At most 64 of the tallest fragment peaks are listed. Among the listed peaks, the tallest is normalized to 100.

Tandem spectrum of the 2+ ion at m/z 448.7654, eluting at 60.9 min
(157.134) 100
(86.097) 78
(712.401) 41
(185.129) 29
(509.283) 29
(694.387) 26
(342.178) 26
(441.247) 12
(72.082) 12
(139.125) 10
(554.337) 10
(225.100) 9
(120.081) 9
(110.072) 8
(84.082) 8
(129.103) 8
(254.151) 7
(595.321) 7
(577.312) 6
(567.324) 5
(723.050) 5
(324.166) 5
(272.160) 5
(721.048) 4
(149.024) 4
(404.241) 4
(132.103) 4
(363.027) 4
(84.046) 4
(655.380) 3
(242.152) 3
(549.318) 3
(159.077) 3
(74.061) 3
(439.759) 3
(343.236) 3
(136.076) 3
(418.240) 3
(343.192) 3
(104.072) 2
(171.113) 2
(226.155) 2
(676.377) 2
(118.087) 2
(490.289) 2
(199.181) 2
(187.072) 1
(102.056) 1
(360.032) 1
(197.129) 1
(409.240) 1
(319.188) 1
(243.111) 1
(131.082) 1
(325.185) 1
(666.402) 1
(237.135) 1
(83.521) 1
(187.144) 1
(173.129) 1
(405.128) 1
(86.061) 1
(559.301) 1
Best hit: ALGTLVSHV
Confidence in the match: 0.99
Modifications: none
Elemental formula: C40H69N11O12
Protein match: Stalled ribosome sensor GCN1 (GCN1, Q92616)
Residues: 915-923
Taxon: Homo sapiens
Neutral mass: 895.516 Da
Labelled peaks:
Imm-V	72.082
Imm-T	74.061
Imm-L/I	86.097
Imm-H	110.072
y1	118.087
int(GT-CO)	131.082
a2	157.134
int(GT)	159.077
int(LG)	171.113
b2	185.129
int(SH)	225.100
y2-H2O	237.135
b3	242.152
int(LGT-H2O)	254.151
int(LGT)	272.160
y6-H2O++	319.188
y3-H2O	324.166
b4-H2O	325.185
y3	342.178
y8-H2O++	404.241
prec-H2O++	439.759
y4	441.247
y5	554.337
y6	655.380
y7-H2O	694.387
y7	712.401

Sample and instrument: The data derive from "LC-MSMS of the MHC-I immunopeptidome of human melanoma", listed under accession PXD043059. The sample derives from Homo sapiens. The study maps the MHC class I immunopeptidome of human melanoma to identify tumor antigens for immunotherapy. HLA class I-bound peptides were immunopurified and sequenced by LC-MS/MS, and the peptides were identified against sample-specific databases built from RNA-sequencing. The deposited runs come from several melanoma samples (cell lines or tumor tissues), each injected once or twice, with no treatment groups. Experimental condition: extract: MHC class I immunoprecipitated peptides. No protease was used to prepare these peptides. Spectra from orbitrap.